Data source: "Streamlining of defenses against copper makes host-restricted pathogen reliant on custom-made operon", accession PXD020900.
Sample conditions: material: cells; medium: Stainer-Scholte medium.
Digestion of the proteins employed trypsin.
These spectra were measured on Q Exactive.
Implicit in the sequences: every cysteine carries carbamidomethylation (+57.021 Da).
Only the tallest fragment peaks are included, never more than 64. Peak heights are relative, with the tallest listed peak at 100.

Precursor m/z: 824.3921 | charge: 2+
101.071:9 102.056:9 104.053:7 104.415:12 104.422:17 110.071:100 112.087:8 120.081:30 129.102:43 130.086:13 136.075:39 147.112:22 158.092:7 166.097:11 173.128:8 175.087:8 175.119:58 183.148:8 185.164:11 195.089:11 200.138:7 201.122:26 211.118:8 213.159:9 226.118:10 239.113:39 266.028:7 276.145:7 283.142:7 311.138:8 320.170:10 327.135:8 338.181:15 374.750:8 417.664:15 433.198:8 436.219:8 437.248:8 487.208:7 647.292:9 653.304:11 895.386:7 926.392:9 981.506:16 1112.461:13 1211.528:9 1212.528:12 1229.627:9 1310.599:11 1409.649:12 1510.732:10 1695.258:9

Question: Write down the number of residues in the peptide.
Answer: 15 residues.

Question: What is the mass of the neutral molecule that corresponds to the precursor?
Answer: Mass (neutral) 1646.770 Da, computed as (m/z − 1.00728) × 2.

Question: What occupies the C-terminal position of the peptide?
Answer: R, arginine.

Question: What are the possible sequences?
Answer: HTVVVADTGDFEAMR
Est. probability: 99%

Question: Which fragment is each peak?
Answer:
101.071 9 n/a
102.056 9 immonium E
104.053 7 immonium M
104.415 12 n/a
104.422 17 n/a
110.071 100 immonium H
112.087 8 immonium R-17
120.081 30 immonium F
129.102 43 n/a
130.086 13 n/a
136.075 39 n/a
147.112 22 n/a
158.092 7 y1-17
166.097 11 n/a
173.128 8 int(TV-28)
175.087 8 n/a
175.119 58 y1
183.148 8 n/a
185.164 11 n/a
195.089 11 n/a
200.138 7 n/a
201.122 26 int(TV)
211.118 8 a2
213.159 9 n/a
226.118 10 n/a
239.113 39 b2
266.028 7 n/a
276.145 7 n/a
283.142 7 n/a
311.138 8 n/a
320.170 10 b3-18
327.135 8 n/a
338.181 15 b3
374.750 8 n/a
417.664 15 n/a
433.198 8 n/a
436.219 8 n/a
437.248 8 b4
487.208 7 n/a
647.292 9 y12-17^2
653.304 11 y5
895.386 7 n/a
926.392 9 y8
981.506 16 n/a
1112.461 13 y10
1211.528 9 y11
1212.528 12 y11 isotope
1229.627 9 n/a
1310.599 11 y12
1409.649 12 n/a
1510.732 10 n/a
1695.258 9 n/a

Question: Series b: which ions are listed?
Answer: b2, b3 and b4.

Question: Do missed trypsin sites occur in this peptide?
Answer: No missed cleavages.